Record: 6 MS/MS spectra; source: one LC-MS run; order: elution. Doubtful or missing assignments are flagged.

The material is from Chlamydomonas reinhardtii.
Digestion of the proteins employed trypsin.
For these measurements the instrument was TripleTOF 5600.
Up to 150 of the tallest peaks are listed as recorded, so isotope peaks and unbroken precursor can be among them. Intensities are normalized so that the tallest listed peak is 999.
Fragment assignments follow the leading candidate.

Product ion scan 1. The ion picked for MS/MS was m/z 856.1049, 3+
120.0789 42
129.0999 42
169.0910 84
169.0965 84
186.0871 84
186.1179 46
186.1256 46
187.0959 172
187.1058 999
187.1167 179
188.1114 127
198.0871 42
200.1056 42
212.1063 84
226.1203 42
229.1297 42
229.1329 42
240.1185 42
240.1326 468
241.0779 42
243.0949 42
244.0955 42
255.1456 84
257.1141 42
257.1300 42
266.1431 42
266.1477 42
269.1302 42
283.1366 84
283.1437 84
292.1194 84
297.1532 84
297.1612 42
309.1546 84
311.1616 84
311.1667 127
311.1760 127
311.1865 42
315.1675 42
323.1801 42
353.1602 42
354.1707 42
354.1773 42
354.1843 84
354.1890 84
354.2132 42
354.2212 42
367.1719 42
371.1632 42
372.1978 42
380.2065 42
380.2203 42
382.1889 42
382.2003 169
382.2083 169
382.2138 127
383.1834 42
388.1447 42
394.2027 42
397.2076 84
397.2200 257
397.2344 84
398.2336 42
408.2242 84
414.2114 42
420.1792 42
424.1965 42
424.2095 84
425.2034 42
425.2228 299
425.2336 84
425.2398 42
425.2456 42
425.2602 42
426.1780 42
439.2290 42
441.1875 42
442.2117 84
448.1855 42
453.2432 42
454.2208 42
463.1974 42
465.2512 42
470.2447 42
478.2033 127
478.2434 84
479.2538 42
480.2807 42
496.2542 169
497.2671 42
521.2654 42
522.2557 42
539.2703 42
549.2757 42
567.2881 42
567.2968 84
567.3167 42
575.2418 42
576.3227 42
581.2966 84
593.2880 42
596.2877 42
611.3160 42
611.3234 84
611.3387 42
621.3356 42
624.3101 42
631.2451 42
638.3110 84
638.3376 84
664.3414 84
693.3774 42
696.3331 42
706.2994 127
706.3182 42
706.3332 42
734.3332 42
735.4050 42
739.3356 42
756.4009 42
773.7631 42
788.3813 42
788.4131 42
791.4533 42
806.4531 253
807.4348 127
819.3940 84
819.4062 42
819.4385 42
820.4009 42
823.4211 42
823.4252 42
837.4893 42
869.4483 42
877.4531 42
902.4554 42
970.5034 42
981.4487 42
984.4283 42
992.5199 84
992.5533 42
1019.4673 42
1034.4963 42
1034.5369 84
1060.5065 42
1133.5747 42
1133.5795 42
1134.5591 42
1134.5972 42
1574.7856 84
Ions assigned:
y(2) 187.1058
y(4) 315.1675
y(8) 611.3234
y(13) 992.5199
y(15) 1134.5972
b(4) 478.2033
b(6) 706.2994
b(7) 819.3940
b(9) 1034.4963
b(10) 1133.5747
b(10)++ 567.2881
y(2)-H2O 169.0965
y(2) isotope 188.1114
b(7) isotope 820.4009
Best candidate: KSM[Oxidation]DDLITNVGAGGGAAPAAAAPAAGGAPA
Certainty: tentative, 60%

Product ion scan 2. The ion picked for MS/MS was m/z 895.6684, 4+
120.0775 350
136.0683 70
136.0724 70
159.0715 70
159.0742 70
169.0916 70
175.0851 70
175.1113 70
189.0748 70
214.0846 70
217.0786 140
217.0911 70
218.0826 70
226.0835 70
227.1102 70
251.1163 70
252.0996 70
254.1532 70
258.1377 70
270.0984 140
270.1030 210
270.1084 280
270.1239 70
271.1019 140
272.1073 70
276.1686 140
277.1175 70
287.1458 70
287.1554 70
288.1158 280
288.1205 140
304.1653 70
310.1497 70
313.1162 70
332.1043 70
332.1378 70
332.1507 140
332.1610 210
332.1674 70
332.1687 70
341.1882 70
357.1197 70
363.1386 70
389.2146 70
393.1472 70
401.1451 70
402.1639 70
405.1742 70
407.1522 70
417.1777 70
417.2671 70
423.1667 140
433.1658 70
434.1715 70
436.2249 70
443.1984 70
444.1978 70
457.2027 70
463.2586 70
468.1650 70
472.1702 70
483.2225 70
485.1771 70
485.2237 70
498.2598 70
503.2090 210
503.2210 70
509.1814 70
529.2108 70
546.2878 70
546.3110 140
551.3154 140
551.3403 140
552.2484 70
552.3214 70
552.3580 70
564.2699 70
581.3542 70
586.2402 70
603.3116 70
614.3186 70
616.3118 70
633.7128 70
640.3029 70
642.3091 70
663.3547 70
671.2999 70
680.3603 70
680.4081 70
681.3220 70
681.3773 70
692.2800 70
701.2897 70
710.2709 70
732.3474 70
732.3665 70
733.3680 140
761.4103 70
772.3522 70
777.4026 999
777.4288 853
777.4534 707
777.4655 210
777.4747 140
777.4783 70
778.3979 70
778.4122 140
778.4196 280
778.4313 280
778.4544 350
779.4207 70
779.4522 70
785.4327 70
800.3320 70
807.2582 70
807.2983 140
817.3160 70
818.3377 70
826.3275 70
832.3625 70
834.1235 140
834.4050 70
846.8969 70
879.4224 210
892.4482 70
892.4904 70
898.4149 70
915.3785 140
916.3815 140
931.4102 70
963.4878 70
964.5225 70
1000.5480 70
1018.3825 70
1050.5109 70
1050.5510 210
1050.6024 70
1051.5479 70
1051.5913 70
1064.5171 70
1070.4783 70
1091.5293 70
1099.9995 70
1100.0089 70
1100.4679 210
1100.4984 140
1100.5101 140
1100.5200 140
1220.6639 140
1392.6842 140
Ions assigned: nothing assigned
Best candidate: no reliable match

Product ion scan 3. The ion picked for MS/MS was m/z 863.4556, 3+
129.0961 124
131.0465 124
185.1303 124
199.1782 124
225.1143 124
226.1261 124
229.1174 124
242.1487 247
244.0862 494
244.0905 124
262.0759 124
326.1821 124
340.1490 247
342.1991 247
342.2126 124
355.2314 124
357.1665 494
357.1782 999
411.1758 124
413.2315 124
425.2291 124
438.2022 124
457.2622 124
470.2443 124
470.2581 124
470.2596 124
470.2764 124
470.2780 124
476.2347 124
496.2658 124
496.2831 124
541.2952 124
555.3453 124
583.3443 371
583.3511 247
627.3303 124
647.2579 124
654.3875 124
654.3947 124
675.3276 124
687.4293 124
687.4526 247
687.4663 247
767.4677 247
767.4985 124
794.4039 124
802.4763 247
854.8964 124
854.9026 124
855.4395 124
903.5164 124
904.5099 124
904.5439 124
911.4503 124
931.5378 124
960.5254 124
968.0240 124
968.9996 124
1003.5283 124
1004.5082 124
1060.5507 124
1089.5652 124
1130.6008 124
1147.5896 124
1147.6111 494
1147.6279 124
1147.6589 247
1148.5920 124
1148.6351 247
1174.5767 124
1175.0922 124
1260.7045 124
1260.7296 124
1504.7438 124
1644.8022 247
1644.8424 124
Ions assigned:
y(6) 687.4526
y(7) 802.4763
y(8) 931.5378
y(9) 1060.5507
y(10) 1147.5896
y(11) 1260.7045
y(13) 1504.7438
y(15)++ 854.9026
y(16)++ 911.4503
y(18)++ 1003.5283
b(2) 242.1487
b(3) 357.1782
b(4) 470.2596
b(5) 583.3443
b(6) 654.3875
b(7) 767.4677
y(8)-H2O++ 457.2622
y(15)-CH4SO 1644.8022
b(3)-NH3 340.1490
int. AILG 355.2314
Best candidate: LQDIIAILGM[Oxidation]DELSEEDKLTVAR
Certainty: firm, 99%
PTMs: oxidation on M10 | Chemical formula: C111H190N28O40S | Backbone bonds with an ion: 14 of 22 | Protein's organism: Chlamydomonas reinhardtii | Termini: one end was not made by the enzyme

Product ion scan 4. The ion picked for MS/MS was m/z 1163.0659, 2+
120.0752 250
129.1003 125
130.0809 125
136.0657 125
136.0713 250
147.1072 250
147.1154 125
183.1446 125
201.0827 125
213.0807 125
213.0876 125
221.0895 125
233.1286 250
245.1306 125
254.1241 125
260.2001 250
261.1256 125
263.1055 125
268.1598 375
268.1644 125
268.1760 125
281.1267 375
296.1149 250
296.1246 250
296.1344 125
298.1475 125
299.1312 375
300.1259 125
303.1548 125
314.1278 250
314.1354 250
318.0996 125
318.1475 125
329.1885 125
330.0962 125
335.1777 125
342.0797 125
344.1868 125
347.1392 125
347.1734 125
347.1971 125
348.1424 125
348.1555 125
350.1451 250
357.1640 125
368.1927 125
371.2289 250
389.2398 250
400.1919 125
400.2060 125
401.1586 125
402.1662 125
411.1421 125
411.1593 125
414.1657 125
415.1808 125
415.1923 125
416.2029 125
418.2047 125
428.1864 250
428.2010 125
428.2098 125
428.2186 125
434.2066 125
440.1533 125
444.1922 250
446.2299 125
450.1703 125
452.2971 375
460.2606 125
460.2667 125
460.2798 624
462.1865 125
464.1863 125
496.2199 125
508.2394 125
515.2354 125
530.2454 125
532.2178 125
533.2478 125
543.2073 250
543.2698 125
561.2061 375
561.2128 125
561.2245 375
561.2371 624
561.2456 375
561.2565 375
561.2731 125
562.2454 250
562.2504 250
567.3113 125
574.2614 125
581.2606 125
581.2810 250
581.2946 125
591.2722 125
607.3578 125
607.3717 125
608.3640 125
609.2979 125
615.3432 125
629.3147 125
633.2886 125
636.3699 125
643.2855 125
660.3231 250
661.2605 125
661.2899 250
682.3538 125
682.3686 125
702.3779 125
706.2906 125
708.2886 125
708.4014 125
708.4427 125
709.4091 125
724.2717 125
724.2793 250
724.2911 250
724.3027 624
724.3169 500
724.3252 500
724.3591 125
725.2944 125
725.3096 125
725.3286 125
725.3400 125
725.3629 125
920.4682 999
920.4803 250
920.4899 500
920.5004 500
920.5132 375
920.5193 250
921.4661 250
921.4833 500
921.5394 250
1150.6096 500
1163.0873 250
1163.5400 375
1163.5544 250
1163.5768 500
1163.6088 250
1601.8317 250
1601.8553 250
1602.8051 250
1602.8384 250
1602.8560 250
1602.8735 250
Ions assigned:
y(1) 147.1154
y(2) 260.2001
y(3) 389.2398
y(4) 460.2798
y(5) 607.3578
y(6) 708.4014
y(8) 920.4682
y(15) 1601.8317
b(2) 261.1256
b(3) 318.1475
b(7) 724.2911
y(3)-H2O 371.2289
b(4)-H2O 357.1640
b(5)-H2O 444.1922
b(6)-H2O 591.2722
b(7)-H2O 706.2906
a(2) 233.1286
y(15) isotope 1602.8384
Best candidate: YPGGSFDPLGLADDPDTFAELK
Certainty: good, 90%
PTMs: none | Chemical formula: C106H153N23O36 | Backbone bonds with an ion: 10 of 21 | Protein's organism: Chlamydomonas reinhardtii | Termini: one end was not made by the enzyme

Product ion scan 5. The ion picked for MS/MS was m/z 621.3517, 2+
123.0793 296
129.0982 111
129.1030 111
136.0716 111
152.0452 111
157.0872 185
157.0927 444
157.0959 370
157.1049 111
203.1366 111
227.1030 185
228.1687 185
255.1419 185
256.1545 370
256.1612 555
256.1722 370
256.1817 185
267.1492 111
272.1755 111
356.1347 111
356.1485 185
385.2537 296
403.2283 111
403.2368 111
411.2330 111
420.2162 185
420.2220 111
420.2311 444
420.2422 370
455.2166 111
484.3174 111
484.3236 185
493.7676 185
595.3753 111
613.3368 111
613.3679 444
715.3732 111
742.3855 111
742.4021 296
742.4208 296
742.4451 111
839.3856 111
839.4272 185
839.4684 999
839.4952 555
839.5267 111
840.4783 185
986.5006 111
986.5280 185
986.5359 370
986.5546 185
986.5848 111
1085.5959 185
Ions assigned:
y(2) 272.1755
y(3) 385.2537
y(4) 484.3236
y(5) 613.3679
y(6) 742.4021
y(7) 839.4684
y(7)++ 420.2311
y(8) 986.5280
y(8)++ 493.7676
y(9) 1085.5959
b(1) 157.0959
b(2) 256.1612
b(3) 403.2368
y(2)-NH3 255.1419
y(7)-H2O++ 411.2330
b(7)-H2O 839.4272
a(1) 129.1030
a(2) 228.1687
int. PE 227.1030
y(7) isotope 840.4783
Best candidate: [Carbamyl]-LVFPEEVLPR
Certainty: good, 85%
PTMs: carbamylation on the N-terminus | Chemical formula: C58H92N14O16 | Backbone bonds with an ion: 8 of 9 | Protein's organism: Chlamydomonas reinhardtii

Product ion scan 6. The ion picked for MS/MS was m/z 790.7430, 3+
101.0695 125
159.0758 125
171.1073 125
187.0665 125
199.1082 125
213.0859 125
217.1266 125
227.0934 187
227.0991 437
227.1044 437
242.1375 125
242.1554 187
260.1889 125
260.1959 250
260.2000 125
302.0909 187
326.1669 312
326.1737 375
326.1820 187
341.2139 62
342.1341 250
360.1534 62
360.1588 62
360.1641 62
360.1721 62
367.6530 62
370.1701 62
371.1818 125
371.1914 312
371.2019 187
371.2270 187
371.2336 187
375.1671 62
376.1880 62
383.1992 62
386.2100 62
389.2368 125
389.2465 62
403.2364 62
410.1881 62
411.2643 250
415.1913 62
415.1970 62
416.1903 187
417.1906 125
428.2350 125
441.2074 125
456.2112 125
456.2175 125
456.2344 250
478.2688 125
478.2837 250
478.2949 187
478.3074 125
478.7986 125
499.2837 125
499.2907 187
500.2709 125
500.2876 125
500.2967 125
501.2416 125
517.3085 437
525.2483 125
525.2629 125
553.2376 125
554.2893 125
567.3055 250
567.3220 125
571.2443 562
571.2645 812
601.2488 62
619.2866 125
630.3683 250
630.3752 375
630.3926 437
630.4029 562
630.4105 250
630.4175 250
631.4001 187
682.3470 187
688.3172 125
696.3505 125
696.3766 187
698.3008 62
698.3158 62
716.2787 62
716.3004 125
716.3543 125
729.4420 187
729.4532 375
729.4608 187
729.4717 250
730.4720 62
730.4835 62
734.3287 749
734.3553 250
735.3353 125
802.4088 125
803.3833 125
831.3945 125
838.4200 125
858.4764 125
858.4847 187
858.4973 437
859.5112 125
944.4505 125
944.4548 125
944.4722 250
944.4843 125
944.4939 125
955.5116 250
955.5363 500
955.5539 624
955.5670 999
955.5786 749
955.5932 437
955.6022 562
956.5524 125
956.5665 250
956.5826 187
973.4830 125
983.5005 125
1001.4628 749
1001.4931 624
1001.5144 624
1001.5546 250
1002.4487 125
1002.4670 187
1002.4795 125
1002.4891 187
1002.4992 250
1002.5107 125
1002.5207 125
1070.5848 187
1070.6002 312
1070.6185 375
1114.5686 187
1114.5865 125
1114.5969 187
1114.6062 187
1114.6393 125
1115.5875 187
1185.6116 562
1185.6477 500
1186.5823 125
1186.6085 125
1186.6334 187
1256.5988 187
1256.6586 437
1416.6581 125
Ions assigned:
y(2) 260.1959
y(3) 389.2368
y(4) 517.3085
y(5) 630.3752
y(6) 729.4532
y(7) 858.4973
y(8) 955.5539
y(8)++ 478.2837
y(9) 1070.5848
y(11) 1256.6586
b(4) 375.1671
b(6) 619.2866
b(7) 734.3287
b(9) 944.4548
b(10) 1001.4628
b(11) 1114.5686
b(12) 1185.6116
y(3)-H2O 371.2270
y(4)-H2O 499.2907
y(4)-NH3 500.2709
b(7)-H2O 716.3004
a(10) 973.4830
int. DPL 326.1737
int. DPE 342.1341
int. PFD 360.1588
y(4)-H2O isotope 500.2967
b(7) isotope 735.3353
b(12) isotope 1186.6085
Best candidate: YPGGPFDPLGLADDPEVLQELK
Certainty: firm, 99%
PTMs: none | Chemical formula: C109H164N24O35 | Backbone bonds with an ion: 15 of 21 | Protein's organism: Chlamydomonas reinhardtii | Termini: one end was not made by the enzyme